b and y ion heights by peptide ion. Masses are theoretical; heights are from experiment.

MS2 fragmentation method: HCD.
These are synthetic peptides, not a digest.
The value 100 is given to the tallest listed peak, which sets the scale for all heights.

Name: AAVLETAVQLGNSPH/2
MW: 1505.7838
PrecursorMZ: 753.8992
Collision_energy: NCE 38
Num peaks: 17
143.081 26 b2
156.077 54 y1
242.150 87 b3
253.130 100 y2
340.162 20 y3
355.234 8 b4
454.204 9 y4
511.226 32 y5
585.324 3 b6
624.310 20 y6
656.361 2 b7
752.369 5 y7
851.437 9 y8
922.474 5 y9
1023.522 6 y10
1152.564 4 y11
1265.648 2 y12

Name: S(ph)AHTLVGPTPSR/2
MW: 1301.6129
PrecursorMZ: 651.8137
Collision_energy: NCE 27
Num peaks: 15
175.119 4 y1
359.204 10 y3
376.102 19 b3
477.149 9 b4
532.796 41 y10++
557.304 25 y5
568.315 9 y11++
590.233 12 b5
614.326 100 y6
689.302 23 b6
713.394 65 y7
746.323 4 b7
826.478 40 y8
927.526 96 y9
944.424 4 b9

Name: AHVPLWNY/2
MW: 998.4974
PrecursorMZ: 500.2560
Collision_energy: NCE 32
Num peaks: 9
182.081 34 y1
209.103 49 b2
296.124 13 y2
308.172 100 b3
352.698 4 b6++
405.224 5 b4
518.309 51 b5
704.388 12 b6
818.431 8 b7

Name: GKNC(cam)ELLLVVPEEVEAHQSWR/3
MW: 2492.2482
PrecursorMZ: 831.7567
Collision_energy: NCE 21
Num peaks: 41
175.119 7 y1
186.124 15 b2
357.178 5 y5++
361.198 3 y2
392.696 5 y6++
448.230 7 y3
457.217 5 y7++
460.197 4 b4
464.750 7 b8++
506.752 6 y8++
514.284 19 b9++
563.818 6 b10++
571.273 4 y9++
576.289 13 y4
589.240 7 b5
684.321 100 y11++
702.324 10 b6
713.348 13 y5
733.855 40 y12++
741.387 6 b13++
783.389 34 y13++
784.385 17 y6
815.408 17 b7
839.931 31 y14++
855.443 4 b15++
890.961 5 b16++
896.473 18 y15++
913.427 14 y7
928.492 22 b8
953.015 15 y16++
959.491 11 b17++
1012.496 3 y8
1017.536 10 y17++
1023.520 7 b18++
1027.560 26 b9
1097.552 12 y18++
1126.629 39 b10
1154.573 29 y19++
1160.076 5 b20++
1367.634 37 y11
1466.702 5 y12